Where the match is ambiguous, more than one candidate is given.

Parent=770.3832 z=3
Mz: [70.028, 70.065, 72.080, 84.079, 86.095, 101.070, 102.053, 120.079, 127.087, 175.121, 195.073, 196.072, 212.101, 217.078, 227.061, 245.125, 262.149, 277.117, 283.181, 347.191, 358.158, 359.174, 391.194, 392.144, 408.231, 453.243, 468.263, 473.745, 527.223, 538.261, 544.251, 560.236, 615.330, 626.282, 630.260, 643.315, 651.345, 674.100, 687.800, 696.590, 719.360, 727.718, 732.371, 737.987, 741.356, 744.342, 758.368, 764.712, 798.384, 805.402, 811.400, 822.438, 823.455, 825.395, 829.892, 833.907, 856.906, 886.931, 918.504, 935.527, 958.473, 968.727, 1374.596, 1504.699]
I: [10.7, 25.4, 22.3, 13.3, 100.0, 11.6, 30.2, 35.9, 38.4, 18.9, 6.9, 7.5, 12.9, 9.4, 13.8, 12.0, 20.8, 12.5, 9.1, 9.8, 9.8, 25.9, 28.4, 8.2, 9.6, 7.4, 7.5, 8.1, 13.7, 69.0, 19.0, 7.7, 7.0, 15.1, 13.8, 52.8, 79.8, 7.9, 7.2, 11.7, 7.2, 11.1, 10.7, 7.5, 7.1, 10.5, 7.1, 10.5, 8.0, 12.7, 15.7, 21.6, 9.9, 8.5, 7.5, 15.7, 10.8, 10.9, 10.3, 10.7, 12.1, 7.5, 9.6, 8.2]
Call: NPFGQVPAFEDGDLK[Carbamyl]LFESR [0.90]
PTMs: carbamylation on K15 | Molecular formula: C104H153N27O33 | Calculated monoisotopic mass: 2308.1124 Da | Precursor error: +6.6 ppm | Backbone bonds with an ion: 13 of 19 | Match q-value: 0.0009
Interpreted peaks: {"immonium P": 70.065, "immonium V": 72.080, "immonium L/I": 86.095, "immonium Q": 101.070, "immonium F": 120.079, "y(1)+": 175.121, "b(2)-NH3+": 195.073, "b(2)+": 212.101, "y(2)-NH3+": 245.125, "y(2)+": 262.149, "internal FE": 277.117, "b(3)+": 359.174, "y(3)+": 391.194, "internal FED": 392.144, "y(7)++": 468.263, "b(5)-NH3+": 527.223, "y(4)+": 538.261, "b(5)+": 544.251, "internal PAFED": 560.236, "b(6)-NH3+": 626.282, "b(6)+": 643.315, "y(5)+": 651.345, "y(12)-NH3++": 741.356, "precursor-NH3+++": 764.712, "b(8)+": 811.400, "y(6)+": 822.438, "y(14)-NH3++": 825.395, "b(15)++": 829.892, "y(14)++": 833.907, "y(7)-NH3+": 918.504, "y(7)+": 935.527, "b(9)+": 958.473, "b(13)+": 1374.596}

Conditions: Source organism: Morus alba. Morus alba cell suspension cultures were elicited with methyl-beta-cyclodextrin plus methyl jasmonate to study stilbene biosynthesis. Elicited and control cultures were sampled over a time course, and label-free proteomics was run at 24, 48 and 72 hours alongside RNA-seq used to reannotate the genome. Sample details: material: suspension culture cells; extract: total protein, phenol extraction, tryptic digest. Proteins were subjected to digestion with trypsin. The instrument in this experiment was 6550 iFunnel Q-TOF LC/MS; ions were fragmented by CID.